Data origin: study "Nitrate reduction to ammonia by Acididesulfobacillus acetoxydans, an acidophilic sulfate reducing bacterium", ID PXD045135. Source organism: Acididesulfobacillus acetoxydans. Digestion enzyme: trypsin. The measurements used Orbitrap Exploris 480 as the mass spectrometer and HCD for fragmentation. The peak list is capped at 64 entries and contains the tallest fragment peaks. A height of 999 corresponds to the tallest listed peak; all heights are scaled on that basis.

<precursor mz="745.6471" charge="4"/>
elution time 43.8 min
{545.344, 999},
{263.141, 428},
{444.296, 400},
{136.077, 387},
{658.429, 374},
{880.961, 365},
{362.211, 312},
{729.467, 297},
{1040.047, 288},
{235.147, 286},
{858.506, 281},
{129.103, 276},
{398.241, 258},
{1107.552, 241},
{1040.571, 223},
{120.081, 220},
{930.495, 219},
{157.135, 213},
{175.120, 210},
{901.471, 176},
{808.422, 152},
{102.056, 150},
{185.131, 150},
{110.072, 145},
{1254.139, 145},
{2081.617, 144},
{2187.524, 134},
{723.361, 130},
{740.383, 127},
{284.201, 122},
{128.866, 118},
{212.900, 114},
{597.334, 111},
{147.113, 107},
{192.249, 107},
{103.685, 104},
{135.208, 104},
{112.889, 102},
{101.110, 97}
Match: VYVIDDPVLENFRTEPYAEAITGLVR
Posterior probability: 0.90
Other contenders: none found
Molecular formula: C136H211N33O42
Theoretical neutral mass: 2978.5389 Da
Mass error: +6.8 ppm
Intensity explained: 59%
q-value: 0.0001
Protein match: Electron transfer flavoprotein subunit alpha (DEACI_2542, A0A8S0WGG4)
Precursor neutral mass: 2978.559 Da
Order not shown by the fragments: V1-Y2, I4-V8, L9-A18, G23-V25
Interpreted peaks:
545.34: y5
263.14: b2
444.30: y4
136.08: imm(Y)
658.43: y6
362.21: b3
729.47: y7
1040.05: y18 2+
235.15: a2
858.51: y8
120.08: imm(F)
157.14: int AI-CO
175.12: y1
901.47: b8
102.06: imm(E)
185.13: int AI